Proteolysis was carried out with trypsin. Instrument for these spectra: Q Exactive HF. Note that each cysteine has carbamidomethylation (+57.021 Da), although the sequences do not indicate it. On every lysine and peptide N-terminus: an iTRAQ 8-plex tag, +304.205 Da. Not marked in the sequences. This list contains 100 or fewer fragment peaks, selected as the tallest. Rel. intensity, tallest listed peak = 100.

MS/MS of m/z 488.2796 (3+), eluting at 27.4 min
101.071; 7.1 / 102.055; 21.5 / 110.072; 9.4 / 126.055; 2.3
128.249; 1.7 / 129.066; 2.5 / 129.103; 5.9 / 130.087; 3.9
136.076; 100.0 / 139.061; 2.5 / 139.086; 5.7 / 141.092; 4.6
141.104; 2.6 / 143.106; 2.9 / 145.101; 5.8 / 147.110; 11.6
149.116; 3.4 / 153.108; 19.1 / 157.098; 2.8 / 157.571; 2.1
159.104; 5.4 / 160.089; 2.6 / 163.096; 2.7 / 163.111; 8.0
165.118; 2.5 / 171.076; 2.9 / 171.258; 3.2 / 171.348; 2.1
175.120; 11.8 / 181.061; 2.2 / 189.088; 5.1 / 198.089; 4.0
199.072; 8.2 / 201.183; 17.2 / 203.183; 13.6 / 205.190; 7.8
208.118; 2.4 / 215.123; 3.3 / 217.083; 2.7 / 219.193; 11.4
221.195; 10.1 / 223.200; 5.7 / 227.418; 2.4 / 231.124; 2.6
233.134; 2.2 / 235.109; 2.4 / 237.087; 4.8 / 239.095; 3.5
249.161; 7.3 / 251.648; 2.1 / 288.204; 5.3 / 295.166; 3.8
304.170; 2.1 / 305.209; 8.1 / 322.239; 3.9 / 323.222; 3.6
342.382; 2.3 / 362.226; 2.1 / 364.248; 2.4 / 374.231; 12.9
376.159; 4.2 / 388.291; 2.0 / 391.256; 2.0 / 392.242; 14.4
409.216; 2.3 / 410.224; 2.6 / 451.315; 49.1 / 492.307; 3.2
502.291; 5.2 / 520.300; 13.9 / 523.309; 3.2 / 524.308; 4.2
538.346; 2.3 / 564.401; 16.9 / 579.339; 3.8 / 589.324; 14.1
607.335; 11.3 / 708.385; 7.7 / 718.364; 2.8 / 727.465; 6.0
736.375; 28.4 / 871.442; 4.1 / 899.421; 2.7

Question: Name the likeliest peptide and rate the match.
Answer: SQSEYLK
How sure: very high
Also possible: none

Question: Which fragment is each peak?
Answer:
101.071: immonium Q
102.055: immonium E
136.076: immonium Y
189.088: int(SE-CO)
199.072: int(SE-H2O)
217.083: int(SE)
305.209: whole tag
364.248: a1
392.242: b1
451.315: y1
492.307: a2
502.291: b2-H2O
520.300: b2
564.401: y2
579.339: a3
589.324: b3-H2O
607.335: b3
708.385: a4
718.364: b4-H2O
727.465: y3
736.375: b4

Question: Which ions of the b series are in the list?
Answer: b1, b2, b3 and b4.

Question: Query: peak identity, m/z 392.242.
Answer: Peak at m/z 392.242, assigned b1: the first residue (S), charge 1+.

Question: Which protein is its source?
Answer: Golgin A4 (GOLGA4, A0A452EUH7), residues 570 to 576.

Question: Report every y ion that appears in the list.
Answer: y1, y2 and y3.